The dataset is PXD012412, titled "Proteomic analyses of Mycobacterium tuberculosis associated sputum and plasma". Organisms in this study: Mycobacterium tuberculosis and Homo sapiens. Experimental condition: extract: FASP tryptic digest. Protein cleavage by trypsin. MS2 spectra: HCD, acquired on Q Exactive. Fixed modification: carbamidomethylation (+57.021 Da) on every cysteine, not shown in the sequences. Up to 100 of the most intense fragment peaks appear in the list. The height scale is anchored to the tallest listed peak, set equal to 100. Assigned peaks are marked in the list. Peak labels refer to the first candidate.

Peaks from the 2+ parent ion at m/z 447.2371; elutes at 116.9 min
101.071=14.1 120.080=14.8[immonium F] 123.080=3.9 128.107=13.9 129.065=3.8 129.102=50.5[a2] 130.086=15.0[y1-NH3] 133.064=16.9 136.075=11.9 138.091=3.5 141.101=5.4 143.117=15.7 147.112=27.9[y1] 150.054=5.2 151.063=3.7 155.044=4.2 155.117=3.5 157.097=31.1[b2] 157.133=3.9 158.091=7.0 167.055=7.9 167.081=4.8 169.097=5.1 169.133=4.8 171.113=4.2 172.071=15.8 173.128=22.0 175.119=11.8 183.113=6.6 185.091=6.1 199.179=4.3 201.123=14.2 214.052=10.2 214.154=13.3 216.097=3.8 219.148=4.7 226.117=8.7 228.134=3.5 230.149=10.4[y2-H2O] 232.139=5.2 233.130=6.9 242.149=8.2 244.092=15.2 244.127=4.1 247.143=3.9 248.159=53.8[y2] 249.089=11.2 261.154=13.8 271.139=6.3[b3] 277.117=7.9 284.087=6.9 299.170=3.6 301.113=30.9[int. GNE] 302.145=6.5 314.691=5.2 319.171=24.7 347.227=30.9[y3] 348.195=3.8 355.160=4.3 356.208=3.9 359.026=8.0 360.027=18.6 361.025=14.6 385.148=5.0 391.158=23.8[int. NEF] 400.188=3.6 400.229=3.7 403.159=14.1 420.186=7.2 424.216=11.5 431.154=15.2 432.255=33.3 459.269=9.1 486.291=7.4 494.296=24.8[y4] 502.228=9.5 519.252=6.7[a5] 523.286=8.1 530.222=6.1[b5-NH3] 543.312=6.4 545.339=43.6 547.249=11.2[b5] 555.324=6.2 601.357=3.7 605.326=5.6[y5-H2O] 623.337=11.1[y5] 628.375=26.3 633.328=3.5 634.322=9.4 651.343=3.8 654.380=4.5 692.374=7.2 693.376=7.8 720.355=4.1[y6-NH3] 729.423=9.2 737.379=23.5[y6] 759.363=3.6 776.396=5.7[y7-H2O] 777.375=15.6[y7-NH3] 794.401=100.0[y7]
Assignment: VGNEFVTK
Posterior probability: 0.99
Could also be: none found
Modifications: none; Chemical formula: C40H64N10O13; Monoisotopic mass: 892.4654 Da; Matched intensity: 42%; Backbone bonds with an ion: 7 of 7; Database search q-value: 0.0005; Source protein: Myosin-4 (MYH4, Q9Y623); Protein positions: 409-416; Residues whose order the peaks leave open: none
Probable second peptide in the scan: VTM[+15.9949]LISGR (2+), giving 175.119 y1 | 201.123 b2 | 232.139 y2 | 319.171 y3 | 432.255 y4 | 545.339 y5 | 692.374 y6